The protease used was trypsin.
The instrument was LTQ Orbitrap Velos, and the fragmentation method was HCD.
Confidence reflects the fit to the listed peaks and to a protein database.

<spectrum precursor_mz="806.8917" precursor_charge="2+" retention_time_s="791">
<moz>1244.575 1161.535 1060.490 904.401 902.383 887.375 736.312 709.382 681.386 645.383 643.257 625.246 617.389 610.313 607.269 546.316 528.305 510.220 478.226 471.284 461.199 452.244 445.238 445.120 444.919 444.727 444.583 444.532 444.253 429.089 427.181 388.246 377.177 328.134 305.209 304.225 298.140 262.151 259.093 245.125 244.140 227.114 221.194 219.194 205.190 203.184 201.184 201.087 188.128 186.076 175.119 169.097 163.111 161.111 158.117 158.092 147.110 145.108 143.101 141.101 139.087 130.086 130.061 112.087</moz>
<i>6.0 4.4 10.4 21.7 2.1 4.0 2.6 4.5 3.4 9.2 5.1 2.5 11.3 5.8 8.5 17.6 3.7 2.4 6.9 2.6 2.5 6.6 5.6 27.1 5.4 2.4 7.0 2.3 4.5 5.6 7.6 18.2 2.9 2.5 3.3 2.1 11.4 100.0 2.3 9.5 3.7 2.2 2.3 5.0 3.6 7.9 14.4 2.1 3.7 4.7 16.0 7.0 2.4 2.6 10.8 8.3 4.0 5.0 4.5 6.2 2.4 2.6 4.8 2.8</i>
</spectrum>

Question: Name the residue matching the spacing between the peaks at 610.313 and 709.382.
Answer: The gap amounts to 99.069; the matching residue is valine (V) at residue mass 99.068.

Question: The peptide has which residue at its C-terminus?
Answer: Arginine (R)

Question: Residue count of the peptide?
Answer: Peptide length = 12 residues.

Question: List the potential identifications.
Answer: (+304.21)-M(+15.99)TGVPAEETDSR [confident, 99%]

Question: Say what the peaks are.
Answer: y2 (262.151) | y8 (904.401) | b3-CH4SO (546.316) | y1 (175.119) | internal-PAE (298.140) | y10 (1060.490) | y2-NH3 (245.125) | b4-CH4SO (645.383) | y5 (607.269) | y1-NH3 (158.092) | internal-PAEE (427.181) | internal-PA (169.097) | y4 (478.226) | b1 (452.244) | internal-PA-CO (141.101) | b3 (610.313) | internal-PAEETD (643.257) | b4 (709.382) | y11 (1161.535) | y8-NH3 (887.375) | y2-H2O (244.140) | a4 (681.386) | intact tag (305.209) | y3 (377.177) | imm(R-NH3) (112.087) | y6 (736.312) | y4-NH3 (461.199) | internal-EE (259.093) | internal-AE (201.087)

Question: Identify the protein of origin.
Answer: Oxidation resistance protein 1 (Oxr1, Q4V8B0, Rattus norvegicus), residues 297 to 308.

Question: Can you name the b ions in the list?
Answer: b1, b3 and b4.

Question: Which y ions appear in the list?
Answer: y1, y2, y3, y4, y5, y6, y8, y10 and y11.